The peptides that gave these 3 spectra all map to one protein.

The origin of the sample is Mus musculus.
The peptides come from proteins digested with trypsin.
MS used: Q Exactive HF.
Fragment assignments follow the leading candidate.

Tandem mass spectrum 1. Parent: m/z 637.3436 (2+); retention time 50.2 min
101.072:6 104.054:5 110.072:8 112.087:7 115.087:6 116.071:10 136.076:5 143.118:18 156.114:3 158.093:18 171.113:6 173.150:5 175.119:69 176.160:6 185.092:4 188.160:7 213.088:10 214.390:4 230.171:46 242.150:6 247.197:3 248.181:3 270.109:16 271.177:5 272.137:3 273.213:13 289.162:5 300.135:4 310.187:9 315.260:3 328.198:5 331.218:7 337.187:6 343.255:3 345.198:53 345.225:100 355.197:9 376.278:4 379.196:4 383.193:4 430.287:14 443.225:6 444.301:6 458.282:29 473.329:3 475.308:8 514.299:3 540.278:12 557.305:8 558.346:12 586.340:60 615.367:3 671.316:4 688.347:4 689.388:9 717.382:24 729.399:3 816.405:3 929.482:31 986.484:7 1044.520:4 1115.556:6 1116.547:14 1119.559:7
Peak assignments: 101.072 -> immonium Q; 104.054 -> immonium M; 112.087 -> immonium R-17; 143.118 -> int GI-28; 158.093 -> y1-17; 171.113 -> int GI; 175.119 -> y1; 185.092 -> int PD-28; 213.088 -> int PD; 230.171 -> cleaved tag; 242.150 -> int IQ; 270.109 -> int PDG; 271.177 -> y2-17; 328.198 -> y3-17; 345.198 -> b1; 345.225 -> y3; 383.193 -> int PDGI; 430.287 -> a2; 443.225 -> y4-17; 458.282 -> b2; 540.278 -> y5-17; 557.305 -> y5; 558.346 -> a3; 586.340 -> b3; 671.316 -> y6-17; 688.347 -> y6; 689.388 -> a4; 717.382 -> b4; 816.405 -> y7; 929.482 -> y8; 986.484 -> b7
Call: (+229.16)-DIQMPDGIR
Estimated probability: 0.99
Could also be: -

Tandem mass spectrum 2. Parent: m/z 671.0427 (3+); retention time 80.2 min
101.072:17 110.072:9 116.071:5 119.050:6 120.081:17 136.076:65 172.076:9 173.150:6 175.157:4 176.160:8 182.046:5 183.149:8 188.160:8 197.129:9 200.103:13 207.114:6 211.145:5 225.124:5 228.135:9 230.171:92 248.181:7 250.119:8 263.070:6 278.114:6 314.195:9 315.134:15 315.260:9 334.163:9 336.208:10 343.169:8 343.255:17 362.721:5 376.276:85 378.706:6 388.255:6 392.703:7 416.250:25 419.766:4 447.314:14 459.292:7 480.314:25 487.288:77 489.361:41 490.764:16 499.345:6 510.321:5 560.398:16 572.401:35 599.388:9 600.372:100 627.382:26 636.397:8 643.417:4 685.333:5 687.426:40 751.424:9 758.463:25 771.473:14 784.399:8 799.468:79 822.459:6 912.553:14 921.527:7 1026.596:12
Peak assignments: 101.072 -> immonium Q; 136.076 -> immonium Y; 200.103 -> int AQ; 228.135 -> int LN; 230.171 -> cleaved tag; 250.119 -> int NY-28; 263.070 -> int DM(+15.99); 278.114 -> int NY; 376.276 -> y1; 388.255 -> a1; 416.250 -> b1; 459.292 -> a2; 487.288 -> b2; 489.361 -> y2; 572.401 -> y3-64; 600.372 -> b3; 636.397 -> y3; 687.426 -> y4-64; 751.424 -> y4; 758.463 -> y5-64; 771.473 -> a5; 799.468 -> b5; 822.459 -> y5; 912.553 -> b6; 921.527 -> y6-64; 1026.596 -> b7
Call: (+229.16)-WAIAQLNYADM(+15.99)LK(+229.16)
Estimated probability: 0.99
Could also be: -

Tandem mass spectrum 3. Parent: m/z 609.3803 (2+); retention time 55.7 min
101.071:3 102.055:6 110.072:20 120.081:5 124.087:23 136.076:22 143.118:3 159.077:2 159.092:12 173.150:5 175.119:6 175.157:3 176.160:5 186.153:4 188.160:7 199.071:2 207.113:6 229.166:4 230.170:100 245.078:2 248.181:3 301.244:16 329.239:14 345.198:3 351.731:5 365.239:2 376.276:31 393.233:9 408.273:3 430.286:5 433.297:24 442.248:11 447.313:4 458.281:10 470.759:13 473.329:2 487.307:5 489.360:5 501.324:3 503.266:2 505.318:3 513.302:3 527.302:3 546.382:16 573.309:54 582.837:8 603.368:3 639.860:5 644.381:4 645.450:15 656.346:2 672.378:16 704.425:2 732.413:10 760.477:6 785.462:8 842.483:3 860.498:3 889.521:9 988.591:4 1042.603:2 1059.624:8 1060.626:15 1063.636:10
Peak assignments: 102.055 -> immonium E; 230.170 -> cleaved tag; 301.244 -> a1; 329.239 -> b1; 376.276 -> y1; 430.286 -> a2; 433.297 -> y2; 458.281 -> b2; 546.382 -> y3; 573.309 -> b3; 644.381 -> a4; 645.450 -> y4; 672.378 -> b4; 760.477 -> y5; 785.462 -> b5; 842.483 -> b6; 889.521 -> y6
Call: (+229.16)-VEDVLGK(+229.16)
Estimated probability: 0.99
Could also be: -

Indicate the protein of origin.
Cytoplasmic dynein 1 heavy chain 1 (Dync1h1, Q9JHU4).